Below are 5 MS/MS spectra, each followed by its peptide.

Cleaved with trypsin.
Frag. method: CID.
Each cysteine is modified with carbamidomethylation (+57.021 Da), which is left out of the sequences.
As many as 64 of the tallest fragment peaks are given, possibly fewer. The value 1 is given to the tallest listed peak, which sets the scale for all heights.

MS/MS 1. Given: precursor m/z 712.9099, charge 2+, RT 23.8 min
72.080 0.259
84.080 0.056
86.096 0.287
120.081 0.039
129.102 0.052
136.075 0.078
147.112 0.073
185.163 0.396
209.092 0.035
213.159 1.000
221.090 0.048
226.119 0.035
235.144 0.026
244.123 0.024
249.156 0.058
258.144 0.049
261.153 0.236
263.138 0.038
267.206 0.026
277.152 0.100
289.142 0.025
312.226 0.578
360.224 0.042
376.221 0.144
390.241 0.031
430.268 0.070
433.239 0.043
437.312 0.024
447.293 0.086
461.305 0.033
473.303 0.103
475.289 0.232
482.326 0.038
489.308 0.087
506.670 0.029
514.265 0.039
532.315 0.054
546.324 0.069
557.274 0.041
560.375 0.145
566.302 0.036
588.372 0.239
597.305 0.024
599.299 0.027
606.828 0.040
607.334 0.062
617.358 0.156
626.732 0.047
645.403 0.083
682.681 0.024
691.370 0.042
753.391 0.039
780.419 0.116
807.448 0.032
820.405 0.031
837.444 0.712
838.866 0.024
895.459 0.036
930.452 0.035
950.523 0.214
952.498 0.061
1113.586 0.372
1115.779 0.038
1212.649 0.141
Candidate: VLVYLGYGSLVNK (confident)
PTMs: none
Intensity explained: 85%
Bond coverage: 10 of 12
Fragment annotation:
72.080,imm(V)
84.080,imm(K-NH3)
86.096,imm(L/I)
129.102,y1-H2O
136.075,imm(Y)
147.112,y1
185.163,a2
213.159,b2
221.090,int. GY
235.144,int. VY-CO
244.123,y2-NH3
249.156,int. YL-CO
258.144,int. GSL
261.153,y2
263.138,int. VY
277.152,int. YL
312.226,b3
360.224,y3
376.221,int. LVY
433.239,int. VYLG
447.293,a4
473.303,y4
475.289,b4
560.375,a5
588.372,b5
606.828,y11++
617.358,y6
645.403,b6
780.419,y7
820.405,y8-NH3
837.444,y8
950.523,y9
952.498,b9
1113.586,y10
1212.649,y11

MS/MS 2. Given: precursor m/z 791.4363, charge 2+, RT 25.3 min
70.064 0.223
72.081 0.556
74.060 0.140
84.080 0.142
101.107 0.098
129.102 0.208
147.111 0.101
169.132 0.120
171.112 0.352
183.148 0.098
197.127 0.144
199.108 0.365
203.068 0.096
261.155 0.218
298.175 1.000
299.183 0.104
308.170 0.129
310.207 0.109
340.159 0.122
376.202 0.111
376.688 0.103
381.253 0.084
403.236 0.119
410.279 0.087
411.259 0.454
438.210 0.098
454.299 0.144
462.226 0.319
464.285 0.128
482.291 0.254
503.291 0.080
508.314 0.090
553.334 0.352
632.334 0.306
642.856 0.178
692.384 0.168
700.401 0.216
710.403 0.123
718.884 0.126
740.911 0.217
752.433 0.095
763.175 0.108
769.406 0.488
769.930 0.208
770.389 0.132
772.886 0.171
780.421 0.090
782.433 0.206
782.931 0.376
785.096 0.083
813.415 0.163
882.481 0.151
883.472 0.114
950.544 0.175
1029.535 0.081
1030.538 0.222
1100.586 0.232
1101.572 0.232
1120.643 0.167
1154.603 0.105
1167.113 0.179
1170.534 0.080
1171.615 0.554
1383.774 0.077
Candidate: TPVLAAFLHGISNNK (confident)
PTMs: none
Intensity explained: 75%
Bond coverage: 12 of 14
Fragment annotation:
70.064,imm(P)
72.081,imm(V)
74.060,a1
84.080,imm(K-NH3)
101.107,imm(K)
129.102,y1-H2O
147.111,y1
169.132,int. PV-CO
171.112,a2
197.127,int. PV
199.108,b2
261.155,y2
298.175,b3
308.170,int. LHG
376.202,y7-H2O++
376.688,y7-NH3++
403.236,int. LAAF
411.259,b4
454.299,a5
462.226,y4
464.285,b5-H2O
482.291,b5
553.334,b6
632.334,y6
642.856,y12++
692.384,y13++
700.401,b7
740.911,y14++
769.406,y7
782.433,p-H2O++
782.931,p-NH3++
882.481,y8
950.544,b9
1029.535,y9
1100.586,y10
1120.643,b11
1154.603,y11-NH3
1171.615,y11
1383.774,y13

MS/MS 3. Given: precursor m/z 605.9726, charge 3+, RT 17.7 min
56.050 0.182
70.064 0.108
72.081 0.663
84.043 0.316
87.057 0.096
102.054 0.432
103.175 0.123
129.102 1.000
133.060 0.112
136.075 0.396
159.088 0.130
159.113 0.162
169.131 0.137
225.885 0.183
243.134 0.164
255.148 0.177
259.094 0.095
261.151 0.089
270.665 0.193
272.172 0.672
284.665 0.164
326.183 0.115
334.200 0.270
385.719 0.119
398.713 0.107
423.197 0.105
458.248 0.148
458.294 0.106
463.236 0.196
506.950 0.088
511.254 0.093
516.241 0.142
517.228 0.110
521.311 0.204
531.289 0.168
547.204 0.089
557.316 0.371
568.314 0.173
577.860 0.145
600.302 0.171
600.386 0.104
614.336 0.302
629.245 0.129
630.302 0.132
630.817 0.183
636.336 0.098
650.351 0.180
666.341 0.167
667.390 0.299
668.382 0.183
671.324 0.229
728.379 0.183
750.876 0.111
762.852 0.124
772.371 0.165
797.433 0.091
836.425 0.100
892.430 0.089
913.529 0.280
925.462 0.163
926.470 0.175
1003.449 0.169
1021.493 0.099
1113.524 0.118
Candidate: VRSPQVEEYNGVWPR (confident)
PTMs: none
Intensity explained: 53%
Bond coverage: 9 of 14
Fragment annotation:
70.064,imm(P)
72.081,imm(V)
84.043,imm(E-H2O)
102.054,imm(E)
136.075,imm(Y)
159.088,imm(W)
255.148,y2-NH3
272.172,y2
284.665,b5++
326.183,b3-NH3
334.200,b6++
398.713,b7++
458.248,y3
463.236,b8++
557.316,y4
568.314,b5
600.302,p-NH3+++
614.336,y5
630.302,b11++
650.351,b6-NH3
667.390,b6
671.324,b12-NH3++
728.379,y6
772.371,y13-NH3++
925.462,b8
926.470,b8 M+1
1003.449,y8-NH3

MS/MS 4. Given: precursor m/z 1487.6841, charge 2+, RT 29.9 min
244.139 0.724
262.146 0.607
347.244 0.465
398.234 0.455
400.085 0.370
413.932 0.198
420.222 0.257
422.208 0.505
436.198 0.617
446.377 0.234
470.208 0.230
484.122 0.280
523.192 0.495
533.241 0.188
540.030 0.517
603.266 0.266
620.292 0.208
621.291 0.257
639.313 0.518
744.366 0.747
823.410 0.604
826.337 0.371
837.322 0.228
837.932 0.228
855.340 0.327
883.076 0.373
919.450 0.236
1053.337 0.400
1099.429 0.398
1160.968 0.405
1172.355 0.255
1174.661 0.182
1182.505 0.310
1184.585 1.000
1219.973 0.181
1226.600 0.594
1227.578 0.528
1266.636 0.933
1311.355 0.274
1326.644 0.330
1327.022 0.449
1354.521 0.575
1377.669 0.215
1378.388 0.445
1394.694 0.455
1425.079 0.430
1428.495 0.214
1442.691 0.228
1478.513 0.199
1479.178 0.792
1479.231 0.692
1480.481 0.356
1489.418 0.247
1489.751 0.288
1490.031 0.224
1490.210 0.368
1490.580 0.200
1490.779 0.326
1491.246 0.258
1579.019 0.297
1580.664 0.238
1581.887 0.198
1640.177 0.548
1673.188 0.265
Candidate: YCAQPSFCPNELLQPLHDLAAEASSR (fairly confident)
PTMs: only the fixed ones
Intensity explained: 30%
Bond coverage: 8 of 25
Fragment annotation:
244.139,y2-H2O
262.146,y2
420.222,y4
523.192,b4
603.266,y6-NH3
620.292,y6
837.322,b7-NH3
919.450,y9
1226.600,y22++
1266.636,y12
1354.521,b11
1377.669,y13-NH3
1394.694,y13
1479.178,p-NH3++
1489.751,y14-H2O
1490.779,y14-NH3
1580.664,b13

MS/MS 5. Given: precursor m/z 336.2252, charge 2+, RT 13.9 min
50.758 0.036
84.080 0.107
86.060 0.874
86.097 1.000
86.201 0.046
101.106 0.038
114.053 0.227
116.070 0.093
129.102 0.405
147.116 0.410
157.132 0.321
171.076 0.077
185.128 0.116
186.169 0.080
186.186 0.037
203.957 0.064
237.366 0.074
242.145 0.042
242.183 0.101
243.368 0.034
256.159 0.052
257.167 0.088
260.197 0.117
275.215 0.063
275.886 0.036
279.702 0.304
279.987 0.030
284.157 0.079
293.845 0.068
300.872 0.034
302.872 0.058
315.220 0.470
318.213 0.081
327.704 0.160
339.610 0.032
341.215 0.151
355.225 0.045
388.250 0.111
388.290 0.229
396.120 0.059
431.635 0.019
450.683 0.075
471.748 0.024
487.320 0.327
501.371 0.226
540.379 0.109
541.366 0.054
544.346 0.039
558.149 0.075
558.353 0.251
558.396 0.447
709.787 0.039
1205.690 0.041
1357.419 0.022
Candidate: IAVGALK (fairly confident)
PTMs: none
Intensity explained: 42%
Bond coverage: 6 of 6
Fragment annotation:
84.080,imm(K-NH3)
86.097,imm(L/I)
101.106,imm(K)
129.102,y1-H2O
147.116,y1
157.132,a2
185.128,b2
242.183,y2-H2O
260.197,y2
341.215,b4
388.250,y4
487.320,y5
558.353,y6